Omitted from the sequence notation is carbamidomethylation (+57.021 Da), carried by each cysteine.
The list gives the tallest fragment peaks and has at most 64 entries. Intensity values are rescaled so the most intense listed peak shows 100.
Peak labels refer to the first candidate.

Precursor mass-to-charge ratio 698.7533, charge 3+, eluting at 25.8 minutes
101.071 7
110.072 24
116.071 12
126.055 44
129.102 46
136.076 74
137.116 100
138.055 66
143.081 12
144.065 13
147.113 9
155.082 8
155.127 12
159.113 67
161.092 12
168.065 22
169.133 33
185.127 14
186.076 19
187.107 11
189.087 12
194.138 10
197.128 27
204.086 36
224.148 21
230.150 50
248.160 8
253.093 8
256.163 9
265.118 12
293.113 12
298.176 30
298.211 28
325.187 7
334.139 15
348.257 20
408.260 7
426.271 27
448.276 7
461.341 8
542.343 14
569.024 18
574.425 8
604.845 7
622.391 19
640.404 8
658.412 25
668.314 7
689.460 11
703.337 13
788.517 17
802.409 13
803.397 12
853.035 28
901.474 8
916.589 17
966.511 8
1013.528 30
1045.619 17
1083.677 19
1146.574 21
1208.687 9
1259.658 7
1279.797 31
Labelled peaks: no ion series assigned
Putative peptide: unidentified
Neutral mass: 2093.238 Da

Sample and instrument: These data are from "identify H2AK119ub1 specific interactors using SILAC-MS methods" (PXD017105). The analysed material came from Homo sapiens. Recorded for this sample: strain: HEK293T; material: nuclear extract pull-down; extract: mononucleosome pull-down, in-gel digest; bait: H2AK119ub1 mononucleosome and unmodified H2A mononucleosome mixed. Proteolysis: trypsin. Run on Q Exactive, fragmented with HCD.